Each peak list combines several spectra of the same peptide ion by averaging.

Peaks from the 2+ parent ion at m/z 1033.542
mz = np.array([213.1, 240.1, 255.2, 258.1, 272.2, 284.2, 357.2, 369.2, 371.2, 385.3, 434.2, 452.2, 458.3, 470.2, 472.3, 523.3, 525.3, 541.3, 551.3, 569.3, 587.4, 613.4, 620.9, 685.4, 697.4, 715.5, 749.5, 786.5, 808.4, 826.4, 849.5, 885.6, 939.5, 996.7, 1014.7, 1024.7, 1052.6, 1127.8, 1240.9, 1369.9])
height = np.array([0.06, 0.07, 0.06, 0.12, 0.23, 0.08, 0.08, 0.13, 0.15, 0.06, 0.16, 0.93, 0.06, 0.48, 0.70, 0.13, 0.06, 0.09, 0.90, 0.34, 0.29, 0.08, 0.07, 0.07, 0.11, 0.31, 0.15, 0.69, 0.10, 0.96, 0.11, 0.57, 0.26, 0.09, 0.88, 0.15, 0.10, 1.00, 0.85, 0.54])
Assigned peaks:
240.1  b_3
255.2  y_2-NH3
272.2  y_2
369.2  b_4
385.3  y_3
452.2  b_5-H2O
470.2  b_5
472.3  y_4
541.3  a_6
551.3  b_6-H2O
569.3  b_6
587.4  y_5
620.9  y_11 2+
685.4  y_12 2+
697.4  b_7
715.5  y_6
749.5  y_13 2+
786.5  y_7
808.4  b_8-H2O
826.4  b_8
849.5  y_15 2+
885.6  y_8
939.5  b_9
996.7  y_9-H2O
1014.7  y_9
1024.7  precursor-H2O 2+
1052.6  b_10
1127.8  y_10
1240.9  y_11
1369.9  y_12
Candidate: Q[Gln->pyro-Glu]GAETVQELLEVAKDSIPR - 0.99
Chemical formula: C89H148N24O32
Explained intensity: 92%
Species: Rattus norvegicus

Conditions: Organism(s): Rattus norvegicus. Acquired with CID fragmentation. Low-resolution MS/MS; allow 0.5 m/z on fragment masses.